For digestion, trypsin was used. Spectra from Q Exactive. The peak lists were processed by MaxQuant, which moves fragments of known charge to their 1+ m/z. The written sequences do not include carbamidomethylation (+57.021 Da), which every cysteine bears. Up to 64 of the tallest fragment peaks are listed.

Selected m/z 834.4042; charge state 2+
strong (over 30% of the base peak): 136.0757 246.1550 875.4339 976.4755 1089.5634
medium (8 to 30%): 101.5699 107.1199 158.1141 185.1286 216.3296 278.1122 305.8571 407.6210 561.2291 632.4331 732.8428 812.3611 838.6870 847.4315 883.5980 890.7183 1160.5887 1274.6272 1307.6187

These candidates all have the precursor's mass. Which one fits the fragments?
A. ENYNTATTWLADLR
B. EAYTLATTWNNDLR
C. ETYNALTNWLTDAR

Final answer: C, ETYNALTNWLTDAR.

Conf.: secure
Assigned peaks:
* 246.1550 = y2
* 875.4339 = y7
* 976.4755 = y8
* 1089.5634 = y9
* 1160.5887 = y10
* 1274.6272 = y11
* 1307.6187 = b11
* 561.2291 = b5-H2O
* 185.1286 = internal AL
* 278.1122 = internal YN
* 136.0757 = immonium Y